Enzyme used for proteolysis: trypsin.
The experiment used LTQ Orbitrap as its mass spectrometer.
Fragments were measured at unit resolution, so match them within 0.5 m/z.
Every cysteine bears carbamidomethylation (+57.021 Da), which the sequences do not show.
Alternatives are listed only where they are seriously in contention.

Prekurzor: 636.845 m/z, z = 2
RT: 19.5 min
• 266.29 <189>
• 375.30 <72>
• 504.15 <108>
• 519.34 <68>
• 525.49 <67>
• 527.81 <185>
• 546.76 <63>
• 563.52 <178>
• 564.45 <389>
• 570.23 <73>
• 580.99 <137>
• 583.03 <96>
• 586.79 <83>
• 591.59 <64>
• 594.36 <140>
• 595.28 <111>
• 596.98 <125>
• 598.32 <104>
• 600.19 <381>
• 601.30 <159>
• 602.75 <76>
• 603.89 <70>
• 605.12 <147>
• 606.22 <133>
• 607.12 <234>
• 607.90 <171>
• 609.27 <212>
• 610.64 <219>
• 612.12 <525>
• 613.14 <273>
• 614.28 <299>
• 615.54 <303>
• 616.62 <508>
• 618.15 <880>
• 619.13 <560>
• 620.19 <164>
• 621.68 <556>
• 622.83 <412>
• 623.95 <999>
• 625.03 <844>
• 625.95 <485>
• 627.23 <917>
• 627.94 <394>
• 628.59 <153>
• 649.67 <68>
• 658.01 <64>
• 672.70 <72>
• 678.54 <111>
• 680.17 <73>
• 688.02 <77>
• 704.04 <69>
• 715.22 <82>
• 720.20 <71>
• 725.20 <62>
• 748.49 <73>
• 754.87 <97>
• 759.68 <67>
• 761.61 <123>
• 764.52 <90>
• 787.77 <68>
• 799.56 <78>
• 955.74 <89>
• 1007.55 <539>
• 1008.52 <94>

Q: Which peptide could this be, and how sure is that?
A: AFVGHHVSGDLK[Label:13C(6)] - 99%

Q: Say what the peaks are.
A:
y2: 266.29
b4: 375.30
y5: 525.49
y10++: 527.81
prec-H2O++: 627.94
b7: 748.49
y7: 761.61
y9: 955.74
b10: 1007.55
b10 M+1: 1008.52

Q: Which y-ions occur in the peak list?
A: y2, y5, y7, y9 and y10.

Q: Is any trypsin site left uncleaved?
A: Count: 0.

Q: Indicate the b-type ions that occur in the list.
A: b4, b7 and b10.